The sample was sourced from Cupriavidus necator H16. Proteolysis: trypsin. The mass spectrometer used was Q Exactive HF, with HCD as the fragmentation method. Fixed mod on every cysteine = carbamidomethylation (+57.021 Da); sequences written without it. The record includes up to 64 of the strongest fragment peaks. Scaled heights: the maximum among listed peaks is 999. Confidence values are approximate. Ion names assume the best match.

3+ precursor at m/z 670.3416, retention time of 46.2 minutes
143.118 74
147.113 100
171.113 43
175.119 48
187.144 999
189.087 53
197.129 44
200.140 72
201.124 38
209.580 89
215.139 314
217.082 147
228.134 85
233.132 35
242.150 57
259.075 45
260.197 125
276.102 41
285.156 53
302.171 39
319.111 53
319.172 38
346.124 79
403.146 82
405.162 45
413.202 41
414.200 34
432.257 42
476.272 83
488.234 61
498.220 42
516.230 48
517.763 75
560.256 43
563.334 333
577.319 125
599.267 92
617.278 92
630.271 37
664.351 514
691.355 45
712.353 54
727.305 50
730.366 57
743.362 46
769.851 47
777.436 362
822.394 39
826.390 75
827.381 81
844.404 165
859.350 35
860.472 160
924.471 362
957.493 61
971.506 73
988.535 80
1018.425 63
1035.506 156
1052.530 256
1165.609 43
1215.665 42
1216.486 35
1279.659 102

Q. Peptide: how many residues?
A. 18 amino acid residues.

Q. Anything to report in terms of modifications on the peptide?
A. Yes, the peptide carries oxidation on M11.

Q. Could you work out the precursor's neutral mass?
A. 2008.003 Da, obtained as 3 × (m/z − 1.00728).

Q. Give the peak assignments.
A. y1 = 147.113; y2 = 260.197; y4 = 476.272; y5 = 577.319; y6 = 664.351; y7 = 777.436; y8 = 924.471; y9 = 1052.530; y10 = 1165.609; y11 = 1279.659; b2 = 215.139; b3 = 302.171; b5 = 560.256; b6 = 617.278; b7 = 730.366; b8 = 844.404; b9 = 957.493; y8-CH4SO = 860.472; y9-CH4SO = 988.535; y9-NH3 = 1035.506; y9-H2O++ = 517.763; y11-CH4SO = 1215.665; b2-H2O = 197.129; b4-H2O = 413.202; b6-H2O = 599.267; b7-H2O = 712.353; b8-H2O = 826.390; b8-NH3 = 827.381; a2 = 187.144; internal-GI-CO = 143.118; internal-GI = 171.113; internal-ST = 189.087; internal-IN-CO = 200.140; internal-LS = 201.124; internal-SE = 217.082; internal-IN = 228.134; internal-IQ = 242.150; internal-QM[Oxidation] = 276.102; internal-GIN = 285.156; internal-SEE = 346.124; internal-SEEG = 403.146; internal-STSE = 405.162; internal-EGIN = 414.200

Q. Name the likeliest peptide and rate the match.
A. TLSEEGINIQM[Oxidation]ISTSEIK
Certainty: 99%
Close rivals: none